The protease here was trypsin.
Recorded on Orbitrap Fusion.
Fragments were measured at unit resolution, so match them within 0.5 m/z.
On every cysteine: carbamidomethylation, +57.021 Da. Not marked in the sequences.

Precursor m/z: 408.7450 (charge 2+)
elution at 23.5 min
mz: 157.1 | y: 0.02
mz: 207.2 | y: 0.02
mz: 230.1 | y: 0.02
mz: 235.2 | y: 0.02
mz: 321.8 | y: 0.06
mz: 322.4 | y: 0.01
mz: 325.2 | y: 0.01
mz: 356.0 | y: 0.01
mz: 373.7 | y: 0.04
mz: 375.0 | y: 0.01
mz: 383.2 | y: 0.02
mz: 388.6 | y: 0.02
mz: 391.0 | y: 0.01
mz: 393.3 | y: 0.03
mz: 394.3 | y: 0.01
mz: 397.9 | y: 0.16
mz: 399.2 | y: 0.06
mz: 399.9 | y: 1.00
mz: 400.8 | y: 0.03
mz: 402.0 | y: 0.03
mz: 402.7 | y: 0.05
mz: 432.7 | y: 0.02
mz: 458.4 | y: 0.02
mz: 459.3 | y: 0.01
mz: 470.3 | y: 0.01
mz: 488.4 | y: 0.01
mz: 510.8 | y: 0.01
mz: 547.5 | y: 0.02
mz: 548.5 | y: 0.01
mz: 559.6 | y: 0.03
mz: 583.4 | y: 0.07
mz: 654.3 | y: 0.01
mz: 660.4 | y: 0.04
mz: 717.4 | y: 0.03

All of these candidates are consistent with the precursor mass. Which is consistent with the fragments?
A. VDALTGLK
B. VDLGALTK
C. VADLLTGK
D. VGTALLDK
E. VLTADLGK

D, sequence VGTALLDK.

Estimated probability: 99%
Annotation: a3 at 230.1, y6-H2O^2 at 321.8, parent-H2O^2 at 399.9, y6 at 660.4, y7 at 717.4